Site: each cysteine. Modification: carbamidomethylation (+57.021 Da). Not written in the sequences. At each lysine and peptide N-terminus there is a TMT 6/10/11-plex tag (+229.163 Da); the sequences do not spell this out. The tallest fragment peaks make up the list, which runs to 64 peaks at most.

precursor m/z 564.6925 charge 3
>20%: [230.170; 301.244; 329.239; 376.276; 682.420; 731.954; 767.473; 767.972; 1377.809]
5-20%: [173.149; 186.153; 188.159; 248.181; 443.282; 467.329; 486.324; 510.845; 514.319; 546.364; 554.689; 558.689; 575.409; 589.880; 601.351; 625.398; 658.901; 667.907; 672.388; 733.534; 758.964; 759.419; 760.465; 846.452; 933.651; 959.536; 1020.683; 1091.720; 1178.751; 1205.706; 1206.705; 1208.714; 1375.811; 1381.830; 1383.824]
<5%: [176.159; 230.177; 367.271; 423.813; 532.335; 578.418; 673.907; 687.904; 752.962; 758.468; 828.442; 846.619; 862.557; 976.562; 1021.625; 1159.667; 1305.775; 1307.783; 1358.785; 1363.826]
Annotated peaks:
ion	m/z
y1 +K	376.276
y2 +K	733.534
y2++	367.271
y3 +L	846.619
y3++	423.813
y4 +S	933.651
y4++	467.329
y5 +S	1020.683
y5++	510.845
y6 +A	1091.720
y6++	546.364
y7 +S	1178.751
y7++	589.880
y8++ +A	625.398
y9 +N	1363.826
y9++	682.420
b1 +V	329.239
b2 +N	443.282
b3 +A	514.319
b4 +S	601.351
b5 +A	672.388
b6 +S	759.419
b7 +S	846.452
b8 +L	959.536
b9++ +K	658.901
y9-NH3++	673.907
b7-H2O	828.442
a1	301.244
a3	486.324
prec-H2O+++	558.689
whole tag	230.170
Top candidate: VNASASSLKK [99%]
Modified residues: only the fixed ones | Formula: C66[13C]12H137N16[15N]3O21 | Calculated mass: 1691.0550 Da | Explained intensity: 50% | Bonds covered: 9 of 9 | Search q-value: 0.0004 | Protein match: Fascin (Fscn1, P85845) | Position in protein: 33-42 | Organism: Rattus norvegicus | Order taken from the database: none

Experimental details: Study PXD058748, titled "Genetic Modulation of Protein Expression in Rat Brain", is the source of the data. The material is from Rattus norvegicus. The proteins underwent trypsin digestion. Acquired on Orbitrap Fusion with HCD.